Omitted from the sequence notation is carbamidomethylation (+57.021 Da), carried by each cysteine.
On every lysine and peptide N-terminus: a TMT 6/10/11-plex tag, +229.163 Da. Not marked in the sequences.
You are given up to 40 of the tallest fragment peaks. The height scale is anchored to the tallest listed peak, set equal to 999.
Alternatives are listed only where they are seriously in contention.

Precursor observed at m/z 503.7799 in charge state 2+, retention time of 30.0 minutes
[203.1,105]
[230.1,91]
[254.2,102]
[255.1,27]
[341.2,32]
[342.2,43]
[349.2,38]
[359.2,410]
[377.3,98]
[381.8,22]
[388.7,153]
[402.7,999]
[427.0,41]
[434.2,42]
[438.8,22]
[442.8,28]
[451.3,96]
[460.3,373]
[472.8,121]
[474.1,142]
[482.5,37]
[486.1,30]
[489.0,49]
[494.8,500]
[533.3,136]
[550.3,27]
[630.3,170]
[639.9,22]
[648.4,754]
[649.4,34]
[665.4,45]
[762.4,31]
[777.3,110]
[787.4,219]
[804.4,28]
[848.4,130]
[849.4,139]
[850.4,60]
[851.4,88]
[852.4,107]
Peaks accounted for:
203.1  y(2)
341.2  y(3)-H2O
342.2  y(3)-NH3
349.2  a(1)
359.2  y(3)
377.3  b(1)
402.7  b(5)++
434.2  b(2)
451.3  b(6)++
494.8  prec-H2O++
533.3  b(3)
630.3  y(6)
648.4  b(4)
649.4  b(4) M+1
787.4  b(5)-NH3
804.4  b(5)
Best hit: FGVDRPS (99%)
Calculated monoisotopic mass: 1005.5446 Da
Precursor error: +0.6 ppm
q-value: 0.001
Observed mass: 1005.545 Da
Order not shown by the fragments: none

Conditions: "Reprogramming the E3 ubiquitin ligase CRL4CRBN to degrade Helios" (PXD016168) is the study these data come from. Taxon: Homo sapiens. The enzyme used for digestion was trypsin. Instrument used: Orbitrap Fusion Lumos. Fragmentation used: CID. MS2 resolution: low (0.5 m/z tolerance).